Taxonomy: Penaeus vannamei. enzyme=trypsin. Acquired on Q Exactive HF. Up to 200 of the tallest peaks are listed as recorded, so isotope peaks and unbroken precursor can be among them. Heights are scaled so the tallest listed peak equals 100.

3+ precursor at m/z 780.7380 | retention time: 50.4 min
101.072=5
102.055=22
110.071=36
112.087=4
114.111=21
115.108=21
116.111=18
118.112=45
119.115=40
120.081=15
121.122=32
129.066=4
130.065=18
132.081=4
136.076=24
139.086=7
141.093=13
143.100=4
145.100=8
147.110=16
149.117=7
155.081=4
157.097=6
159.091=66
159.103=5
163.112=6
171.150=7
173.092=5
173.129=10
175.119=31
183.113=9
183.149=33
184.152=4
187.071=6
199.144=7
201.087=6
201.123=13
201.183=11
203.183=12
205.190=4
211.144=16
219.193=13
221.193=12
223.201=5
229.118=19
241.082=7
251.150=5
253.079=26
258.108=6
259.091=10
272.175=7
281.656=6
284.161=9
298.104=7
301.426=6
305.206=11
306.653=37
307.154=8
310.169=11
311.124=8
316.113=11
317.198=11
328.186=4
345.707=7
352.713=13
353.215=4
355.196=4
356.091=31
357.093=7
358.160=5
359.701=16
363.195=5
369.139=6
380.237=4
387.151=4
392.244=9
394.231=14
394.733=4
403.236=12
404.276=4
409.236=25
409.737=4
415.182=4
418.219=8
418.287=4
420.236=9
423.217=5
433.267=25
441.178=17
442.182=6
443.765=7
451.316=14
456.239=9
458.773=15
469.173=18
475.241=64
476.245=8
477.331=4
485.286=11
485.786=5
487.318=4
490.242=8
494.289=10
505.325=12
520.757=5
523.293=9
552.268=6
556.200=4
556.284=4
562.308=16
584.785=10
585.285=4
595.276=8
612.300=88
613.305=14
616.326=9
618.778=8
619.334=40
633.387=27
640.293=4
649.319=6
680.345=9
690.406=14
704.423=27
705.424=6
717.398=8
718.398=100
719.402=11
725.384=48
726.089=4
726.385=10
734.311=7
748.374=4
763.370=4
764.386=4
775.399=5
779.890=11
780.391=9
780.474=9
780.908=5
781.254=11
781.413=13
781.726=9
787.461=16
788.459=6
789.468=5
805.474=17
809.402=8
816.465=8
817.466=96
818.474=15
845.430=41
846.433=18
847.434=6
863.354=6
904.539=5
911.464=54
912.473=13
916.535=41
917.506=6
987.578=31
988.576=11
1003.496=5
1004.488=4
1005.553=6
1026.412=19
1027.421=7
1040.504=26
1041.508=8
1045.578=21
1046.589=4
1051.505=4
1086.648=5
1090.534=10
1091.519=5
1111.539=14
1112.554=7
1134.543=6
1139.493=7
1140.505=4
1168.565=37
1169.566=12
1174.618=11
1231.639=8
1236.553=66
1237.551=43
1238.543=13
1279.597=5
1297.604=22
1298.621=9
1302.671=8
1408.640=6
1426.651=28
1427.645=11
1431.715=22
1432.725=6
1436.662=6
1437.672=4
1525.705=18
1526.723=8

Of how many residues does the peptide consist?
Residue count: 17.

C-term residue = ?
Arginine, written R.

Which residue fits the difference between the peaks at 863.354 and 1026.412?
Gap: 163.058 | Match: tyrosine (Y) | Residue mass: 163.063

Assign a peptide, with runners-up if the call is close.
[iTRAQ8plex]-SLQATVTVPLYEDEWER
Assignment confidence: 0.99

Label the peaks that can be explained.
y1: 175.119
y3: 490.242
y5: 734.311
y6: 863.354
y7: 1026.412
y8: 1139.493
y9: 1236.553
y9^2+: 618.778
y11: 1436.662
b1: 392.244
b2: 505.325
b3: 633.387
b4: 704.423
b5: 805.474
b6: 904.539
b2-H2O: 487.318
b5-H2O: 787.461
b7-H2O: 987.578
b8-H2O: 1086.648
a2: 477.331
imm Q: 101.072
imm E: 102.055
imm R-NH3: 112.087
imm Y: 136.076
imm W: 159.091
reporter: 114.111
reporter: 115.108
reporter: 116.111
reporter: 118.112
reporter: 119.115
reporter: 121.122
b4 isotope: 705.424
b5-H2O isotope: 788.459
b5-H2O 2nd isotope: 789.468
b7-H2O isotope: 988.576
y7 isotope: 1027.421
y8 isotope: 1140.505
y9 isotope: 1237.551
y9 2nd isotope: 1238.543
y11 isotope: 1437.672
Likely interfering peptide: [iTRAQ8plex]-QEGVVVEEGAEWIHGGWR (3+, m/z 781.40): y3 418.219, y4 475.241, y5 612.300, b3 619.334, b4 718.398, y6 725.384, b5 817.466, y7 911.464, b6 916.535, y8 1040.504, b7 1045.578, y9 1111.539, y10 1168.565, b8 1174.618, b9 1231.639, y11 1297.604, y12 1426.651, b11 1431.715